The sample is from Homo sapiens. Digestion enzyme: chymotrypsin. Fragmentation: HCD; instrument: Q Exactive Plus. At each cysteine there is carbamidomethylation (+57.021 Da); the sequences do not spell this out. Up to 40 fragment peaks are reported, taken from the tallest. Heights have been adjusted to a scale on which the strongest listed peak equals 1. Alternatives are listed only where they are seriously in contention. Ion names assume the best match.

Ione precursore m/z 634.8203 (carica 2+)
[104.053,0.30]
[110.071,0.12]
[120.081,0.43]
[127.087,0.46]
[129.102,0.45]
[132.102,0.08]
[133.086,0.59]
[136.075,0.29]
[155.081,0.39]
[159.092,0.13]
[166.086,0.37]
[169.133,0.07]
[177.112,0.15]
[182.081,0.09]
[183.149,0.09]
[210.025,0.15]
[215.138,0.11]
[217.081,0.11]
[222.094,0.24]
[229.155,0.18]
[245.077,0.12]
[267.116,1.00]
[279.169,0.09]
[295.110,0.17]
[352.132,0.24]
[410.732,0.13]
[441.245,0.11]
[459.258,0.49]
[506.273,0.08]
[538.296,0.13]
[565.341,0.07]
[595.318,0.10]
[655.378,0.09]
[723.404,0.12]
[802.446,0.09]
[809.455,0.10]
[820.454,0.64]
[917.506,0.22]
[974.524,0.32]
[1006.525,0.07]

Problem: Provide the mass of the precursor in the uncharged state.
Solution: 1267.626 Da = 2 × (m/z − 1.00728).

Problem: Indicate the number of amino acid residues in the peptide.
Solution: Peptide length = 12 residues.

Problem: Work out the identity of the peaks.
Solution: 166.086 y1+ +F | 279.169 y2+ +L | 565.341 y5+ +GKT | 723.404 y7+ +GT | 820.454 y8+ +P | 410.732 y8++ | 917.506 y9+ +P | 459.258 y9++ | 974.524 y10+ +G | 295.110 b2+ +MY | 352.132 b3+ +G | 802.446 y8-H2O+ | 267.116 a2+ | 127.087 int GP-CO | 155.081 int GP | 215.138 int TL | 441.245 int PGTGK | 538.296 int PPGTGK | 104.053 imm. M | 120.081 imm. F | 136.075 imm. Y

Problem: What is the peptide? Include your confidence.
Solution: MYGPPGTGKTLF
Match probability: 99%

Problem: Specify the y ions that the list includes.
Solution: y1, y2, y5, y7, y8, y9 and y10.